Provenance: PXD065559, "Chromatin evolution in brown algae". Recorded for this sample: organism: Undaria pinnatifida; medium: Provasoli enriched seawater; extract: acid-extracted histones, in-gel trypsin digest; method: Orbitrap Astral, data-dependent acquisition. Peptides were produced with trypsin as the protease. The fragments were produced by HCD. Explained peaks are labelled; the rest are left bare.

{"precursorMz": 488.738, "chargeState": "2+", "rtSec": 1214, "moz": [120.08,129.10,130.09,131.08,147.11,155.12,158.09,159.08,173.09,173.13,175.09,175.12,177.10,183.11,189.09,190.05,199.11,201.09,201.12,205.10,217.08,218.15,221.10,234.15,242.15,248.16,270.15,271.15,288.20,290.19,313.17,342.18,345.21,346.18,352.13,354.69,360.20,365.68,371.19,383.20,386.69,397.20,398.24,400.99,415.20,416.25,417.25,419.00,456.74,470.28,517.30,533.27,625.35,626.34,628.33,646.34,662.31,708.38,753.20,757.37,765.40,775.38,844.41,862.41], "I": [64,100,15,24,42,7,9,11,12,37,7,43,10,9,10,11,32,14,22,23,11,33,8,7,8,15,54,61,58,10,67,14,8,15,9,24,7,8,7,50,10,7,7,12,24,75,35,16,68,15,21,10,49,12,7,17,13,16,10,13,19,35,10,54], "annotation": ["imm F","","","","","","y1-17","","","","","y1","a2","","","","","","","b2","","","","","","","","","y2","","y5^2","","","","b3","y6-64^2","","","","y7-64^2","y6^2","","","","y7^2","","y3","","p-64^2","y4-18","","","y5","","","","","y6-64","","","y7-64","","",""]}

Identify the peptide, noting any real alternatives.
{"FGM[Oxidation]HAEIR": 0.99}

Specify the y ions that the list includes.
y1, y2, y3, y5, y6 and y7.

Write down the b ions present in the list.
b2 and b3.

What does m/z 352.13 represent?
m/z 352.13 is due to b3, that is, the first 3 residues (FGM), charge 1+.

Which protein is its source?
Mg-protoporphyrin IX chelatase (chlI, A0A0R6LUL4, Undaria pinnatifida), residues 197 to 204 (other genes whose proteins hold it: 2).